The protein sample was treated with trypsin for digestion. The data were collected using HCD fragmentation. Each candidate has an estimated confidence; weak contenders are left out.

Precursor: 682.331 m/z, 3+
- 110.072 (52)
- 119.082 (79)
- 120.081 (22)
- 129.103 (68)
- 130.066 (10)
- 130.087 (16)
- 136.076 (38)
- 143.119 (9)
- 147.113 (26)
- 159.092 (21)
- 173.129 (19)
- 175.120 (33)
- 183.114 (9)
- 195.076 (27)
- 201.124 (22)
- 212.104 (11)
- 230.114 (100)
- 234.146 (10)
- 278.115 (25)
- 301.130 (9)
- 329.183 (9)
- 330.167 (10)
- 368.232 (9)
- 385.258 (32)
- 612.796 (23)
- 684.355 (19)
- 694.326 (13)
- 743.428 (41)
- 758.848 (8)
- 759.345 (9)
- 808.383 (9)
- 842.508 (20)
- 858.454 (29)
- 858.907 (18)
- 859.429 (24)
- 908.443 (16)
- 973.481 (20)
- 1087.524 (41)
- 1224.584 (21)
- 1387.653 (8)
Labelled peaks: y1 +R = 175.120, y3 +PL = 385.258, y7 = 743.428, y8 +N[+0.9840] = 858.454, y9 +D = 973.481, y10 +N = 1087.524, y11 +H = 1224.584, y11++ = 612.796, y12 +Y = 1387.653, y12++ = 694.326, y13++ +E = 758.848, y14++ +V = 808.383, y15++ +T = 858.907, y16++ +V = 908.443, b2 +TQ = 230.114, b3 +V = 329.183, y3-NH3 = 368.232, b2-H2O = 212.104, int(VT-CO) = 173.129, int(VT-H2O) = 183.114, int(VT) = 201.124, int(YH) = 301.130, int(TVE) = 330.167, Imm-H = 110.072, Imm-Y = 136.076, y13++ M+1 = 759.345
Peptide matches:
1. TQVTVEYHNDN[+0.9840]GAMVPLR: leaning
2. TQVTVEYHNDN[+0.9840]GAMVPIR: doubtful
The I/L forms fit the peaks equally well.
Neutral mass: 2043.971 Da